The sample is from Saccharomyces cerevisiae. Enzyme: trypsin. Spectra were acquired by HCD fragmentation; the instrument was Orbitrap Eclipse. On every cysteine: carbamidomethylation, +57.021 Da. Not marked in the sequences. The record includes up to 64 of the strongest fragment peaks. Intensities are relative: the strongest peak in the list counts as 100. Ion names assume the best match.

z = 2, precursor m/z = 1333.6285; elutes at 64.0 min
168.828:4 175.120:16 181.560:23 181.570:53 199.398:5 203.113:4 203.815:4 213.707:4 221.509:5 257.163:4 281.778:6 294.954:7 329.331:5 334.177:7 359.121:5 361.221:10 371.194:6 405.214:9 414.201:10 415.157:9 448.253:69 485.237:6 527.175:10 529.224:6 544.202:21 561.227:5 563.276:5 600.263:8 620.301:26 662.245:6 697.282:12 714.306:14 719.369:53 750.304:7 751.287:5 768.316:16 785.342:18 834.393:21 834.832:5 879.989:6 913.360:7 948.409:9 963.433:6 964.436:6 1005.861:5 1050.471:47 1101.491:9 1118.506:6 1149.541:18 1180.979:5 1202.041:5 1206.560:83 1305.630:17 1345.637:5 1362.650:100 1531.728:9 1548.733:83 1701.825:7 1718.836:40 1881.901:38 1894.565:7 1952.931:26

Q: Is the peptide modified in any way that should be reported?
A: Yes, acetylation on K6 and acetylation on K9.

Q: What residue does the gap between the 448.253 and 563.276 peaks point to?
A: The residue matching the gap of 115.023 is aspartate (D), residue mass 115.027.

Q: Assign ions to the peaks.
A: y1+ +R (175.120), y3+ +SV (361.221), y4+ +S (448.253), y5+ +D (563.276), y6+ +G (620.301), y7+ +V (719.369), y8+ +D (834.393), y9+ +E (963.433), y10+ +S (1050.471), y11+ +V (1149.541), y12+ +G (1206.560), y13+ +V (1305.630), y14+ +G (1362.650), y15+ +W (1548.733), y16+ +K(ac) (1718.836), y17+ +Y (1881.901), y18+ +A (1952.931), b4+ (415.157), b5+ +E (544.202), b6+ +K(ac) (714.306), b7+ +A (785.342), b8+ +Y (948.409), b9+ +K(ac) (1118.506), y2-NH3+ (257.163), y14-NH3+ (1345.637), y16-NH3+ (1701.825), b5-NH3+ (527.175), b6-NH3+ (697.282), b7-NH3+ (768.316), b9-NH3+ (1101.491), YK(ac) internal (334.177), DNE internal (359.121), EK(ac)A internal (371.194), K(ac)AY internal (405.214), NEK(ac) internal (414.201), NEK(ac)A internal (485.237), DNEK(ac) internal (529.224), y9+ 13C (964.436)

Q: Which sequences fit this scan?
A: NADNEK(ac)AYK(ac)WGVGVSEDVGDSSVR
Posterior probability: 0.90
Other possibilities: none

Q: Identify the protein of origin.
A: 2-isopropylmalate synthase (LEU4, P06208), residues 562 to 585.